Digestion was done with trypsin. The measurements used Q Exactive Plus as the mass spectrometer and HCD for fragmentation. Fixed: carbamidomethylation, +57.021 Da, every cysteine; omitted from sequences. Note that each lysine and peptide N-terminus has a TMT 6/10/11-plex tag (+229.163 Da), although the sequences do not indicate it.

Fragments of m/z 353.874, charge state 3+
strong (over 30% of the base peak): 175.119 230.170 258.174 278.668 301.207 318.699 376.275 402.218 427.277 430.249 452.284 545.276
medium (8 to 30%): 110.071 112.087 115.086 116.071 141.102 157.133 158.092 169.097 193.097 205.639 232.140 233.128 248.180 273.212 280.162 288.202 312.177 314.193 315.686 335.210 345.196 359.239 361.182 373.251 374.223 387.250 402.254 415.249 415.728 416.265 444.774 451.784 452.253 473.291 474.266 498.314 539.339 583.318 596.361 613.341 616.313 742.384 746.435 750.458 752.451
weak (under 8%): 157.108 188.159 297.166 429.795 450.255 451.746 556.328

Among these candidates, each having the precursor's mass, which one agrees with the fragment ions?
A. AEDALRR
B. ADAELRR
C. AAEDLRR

A. Ion types: b and y; matched: 7 for A, 3 for B and 3 for C.

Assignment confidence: secure, 99%
Peak labels: 112.087 imm(R-NH3), 157.108 y1-H2O, 158.092 y1-NH3, 175.119 y1, 230.170 whole tag, 258.174 y4++, 273.212 a1, 301.207 b1, 314.193 y2-NH3, 315.686 y5++, 402.254 a2, 427.277 y3-NH3, 430.249 b2, 498.314 y4-NH3, 545.276 b3, 613.341 y5-NH3, 616.313 b4, 742.384 y6-NH3